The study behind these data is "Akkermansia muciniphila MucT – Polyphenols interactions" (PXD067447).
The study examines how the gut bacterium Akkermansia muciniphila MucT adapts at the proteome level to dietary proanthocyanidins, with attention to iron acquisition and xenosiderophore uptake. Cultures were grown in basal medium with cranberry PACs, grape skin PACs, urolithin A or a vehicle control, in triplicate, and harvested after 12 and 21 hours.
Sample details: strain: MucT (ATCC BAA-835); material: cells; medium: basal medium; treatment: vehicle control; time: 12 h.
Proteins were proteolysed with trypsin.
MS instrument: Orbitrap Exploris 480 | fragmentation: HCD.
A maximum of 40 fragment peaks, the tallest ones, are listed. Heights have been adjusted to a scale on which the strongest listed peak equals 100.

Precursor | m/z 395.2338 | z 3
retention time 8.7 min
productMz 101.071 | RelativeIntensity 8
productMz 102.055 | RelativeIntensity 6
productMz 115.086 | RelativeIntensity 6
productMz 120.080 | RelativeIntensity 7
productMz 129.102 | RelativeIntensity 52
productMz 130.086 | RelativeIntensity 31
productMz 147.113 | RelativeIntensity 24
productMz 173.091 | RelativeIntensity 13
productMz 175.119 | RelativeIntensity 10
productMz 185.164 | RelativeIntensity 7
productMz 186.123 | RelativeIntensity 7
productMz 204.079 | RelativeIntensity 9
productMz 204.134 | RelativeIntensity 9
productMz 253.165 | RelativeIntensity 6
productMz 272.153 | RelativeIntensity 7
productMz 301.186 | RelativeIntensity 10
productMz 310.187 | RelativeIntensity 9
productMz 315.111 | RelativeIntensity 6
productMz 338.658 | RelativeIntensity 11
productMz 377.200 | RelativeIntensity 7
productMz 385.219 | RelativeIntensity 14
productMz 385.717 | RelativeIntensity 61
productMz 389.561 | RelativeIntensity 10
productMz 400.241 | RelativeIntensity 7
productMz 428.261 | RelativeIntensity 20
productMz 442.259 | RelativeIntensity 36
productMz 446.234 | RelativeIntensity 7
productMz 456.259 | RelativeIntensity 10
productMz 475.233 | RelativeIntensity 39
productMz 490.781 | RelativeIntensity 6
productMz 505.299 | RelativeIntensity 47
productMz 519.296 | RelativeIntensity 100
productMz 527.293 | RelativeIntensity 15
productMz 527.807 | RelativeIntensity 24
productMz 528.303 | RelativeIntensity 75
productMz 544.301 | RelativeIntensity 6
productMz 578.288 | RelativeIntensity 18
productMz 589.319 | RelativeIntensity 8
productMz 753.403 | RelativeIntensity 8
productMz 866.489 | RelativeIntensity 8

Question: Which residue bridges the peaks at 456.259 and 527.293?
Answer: The match is alanine (A): gap 71.034, residue mass 71.037.

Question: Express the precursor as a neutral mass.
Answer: A neutral mass of 1182.680 Da follows from (m/z − 1.00728) × 3.

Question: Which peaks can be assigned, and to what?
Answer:
519.296 b10^2
385.717 b7^2
129.102 y1-18
442.259 b8^2
130.086 y1-17
147.113 y1
428.261 a4
527.293 b5
385.219 b3
301.186 y3
456.259 b4
389.561 prec-17^3
204.134 y2
866.489 b8-17
753.403 b7-17
377.200 b7-17^2
186.123 y2-18
400.241 y8^2
490.781 b9^2
253.165 b2-17

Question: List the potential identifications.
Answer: LRDAASRLPGK
Conf.: very strong

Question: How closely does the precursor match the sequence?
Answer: Theoretical m/z 395.2350; mass error -3.1 ppm.

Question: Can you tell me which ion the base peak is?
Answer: Peak at m/z 519.296, assigned b10^2: the first 10 residues (LRDAASRLPG), charge 2+.

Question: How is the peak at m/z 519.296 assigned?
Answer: The peak at m/z 519.296 comes from b10^2, that is, the first 10 residues (LRDAASRLPG), charge 2+.

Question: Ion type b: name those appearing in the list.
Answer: b3, b4, b5, b7, b8, b9 and b10.